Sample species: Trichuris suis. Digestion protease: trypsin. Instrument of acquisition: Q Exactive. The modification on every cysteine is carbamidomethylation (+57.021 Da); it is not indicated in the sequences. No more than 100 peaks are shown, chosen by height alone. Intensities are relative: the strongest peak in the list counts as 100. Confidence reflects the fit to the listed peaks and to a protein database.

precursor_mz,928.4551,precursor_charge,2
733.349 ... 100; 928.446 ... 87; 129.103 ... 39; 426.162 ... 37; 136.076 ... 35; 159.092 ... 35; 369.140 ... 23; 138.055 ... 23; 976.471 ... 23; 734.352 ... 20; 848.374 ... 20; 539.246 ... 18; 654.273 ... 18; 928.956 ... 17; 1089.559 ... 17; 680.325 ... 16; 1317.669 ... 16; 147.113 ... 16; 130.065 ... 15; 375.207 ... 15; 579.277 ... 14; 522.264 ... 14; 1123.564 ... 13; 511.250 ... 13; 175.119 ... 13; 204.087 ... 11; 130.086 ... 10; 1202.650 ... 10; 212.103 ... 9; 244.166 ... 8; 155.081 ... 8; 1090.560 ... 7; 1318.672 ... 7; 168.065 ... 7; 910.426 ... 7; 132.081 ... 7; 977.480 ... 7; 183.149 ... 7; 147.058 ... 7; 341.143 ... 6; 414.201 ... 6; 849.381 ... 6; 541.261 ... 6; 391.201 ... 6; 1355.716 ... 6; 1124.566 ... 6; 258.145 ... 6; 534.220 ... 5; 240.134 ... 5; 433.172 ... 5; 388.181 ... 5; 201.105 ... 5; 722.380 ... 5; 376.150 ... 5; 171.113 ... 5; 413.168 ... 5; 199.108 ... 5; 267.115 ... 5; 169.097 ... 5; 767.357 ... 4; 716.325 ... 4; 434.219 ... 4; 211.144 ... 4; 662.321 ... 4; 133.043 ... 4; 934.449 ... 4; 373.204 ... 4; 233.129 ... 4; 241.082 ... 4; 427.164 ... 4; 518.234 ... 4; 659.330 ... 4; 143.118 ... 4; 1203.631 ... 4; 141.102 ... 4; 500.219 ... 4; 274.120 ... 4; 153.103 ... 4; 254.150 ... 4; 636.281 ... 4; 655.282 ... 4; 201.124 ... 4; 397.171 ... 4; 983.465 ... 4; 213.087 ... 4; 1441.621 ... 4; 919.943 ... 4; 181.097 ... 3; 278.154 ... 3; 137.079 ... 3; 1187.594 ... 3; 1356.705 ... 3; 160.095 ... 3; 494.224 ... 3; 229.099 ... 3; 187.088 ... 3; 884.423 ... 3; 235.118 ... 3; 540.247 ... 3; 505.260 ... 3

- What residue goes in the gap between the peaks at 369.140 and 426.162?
  gap=57.022; residue=glycine (G); residue mass=57.021

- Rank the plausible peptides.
  [Gln->pyro-Glu]-QEQGIDLLKDPMAMQR (confident, 99%)

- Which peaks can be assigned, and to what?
  175.119 y_1+
213.087 a_2+
241.082 b_2+
341.143 a_3+
369.140 b_3+
414.201 internal QGID
426.162 b_4+
427.164 b_4+ M+1
434.219 y_3+
505.260 y_4+
511.250 a_5+
539.246 b_5+
540.247 b_5+ M+1
654.273 b_6+
659.330 y_11++
716.325 y_6-NH3+
733.349 y_6+
734.352 y_6+ M+1
767.357 b_7+
848.374 y_7+
849.381 y_7+ M+1
919.943 prec-NH3++
976.471 y_8+
977.480 y_8+ M+1
1089.559 y_9+
1090.560 y_9+ M+1
1123.564 b_10+
1124.566 b_10+ M+1
1202.650 y_10+
1317.669 y_11+
1318.672 y_11+ M+1